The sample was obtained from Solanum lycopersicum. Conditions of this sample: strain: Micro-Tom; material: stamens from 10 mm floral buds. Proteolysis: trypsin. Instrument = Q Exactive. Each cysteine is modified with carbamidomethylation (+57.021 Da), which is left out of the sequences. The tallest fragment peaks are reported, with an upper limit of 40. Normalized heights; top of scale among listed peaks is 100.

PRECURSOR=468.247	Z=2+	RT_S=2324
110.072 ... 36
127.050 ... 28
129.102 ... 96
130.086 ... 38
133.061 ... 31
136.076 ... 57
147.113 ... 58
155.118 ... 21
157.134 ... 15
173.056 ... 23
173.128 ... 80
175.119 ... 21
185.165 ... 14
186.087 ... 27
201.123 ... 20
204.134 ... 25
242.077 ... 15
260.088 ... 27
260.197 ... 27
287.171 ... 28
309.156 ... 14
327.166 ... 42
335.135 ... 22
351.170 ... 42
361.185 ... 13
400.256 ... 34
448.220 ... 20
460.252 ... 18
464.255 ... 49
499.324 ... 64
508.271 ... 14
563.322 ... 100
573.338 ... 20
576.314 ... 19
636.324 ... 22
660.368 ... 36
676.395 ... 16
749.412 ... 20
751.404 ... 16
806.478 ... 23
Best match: GDSIVLM[+15.9949]GK
Match confidence: 99%
Modifications: oxidation on M7
Chemical formula: C39H70N10O14S
Share of listed intensity explained: 46%
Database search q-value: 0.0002
Organism: Solanum lycopersicum
Observed mass: 934.479 Da
Residues the ladder does not order: G1-D2
Fragment matches: 563.322 y5 | 129.102 y1-H2O | 499.324 y5-CH4SO | 147.113 y1 | 464.255 y4 | 351.170 y3 | 130.086 y1-NH3 | 400.256 y4-CH4SO | 287.171 y3-CH4SO | 260.088 b3 | 204.134 y2 | 173.056 b2 | 242.077 b3-H2O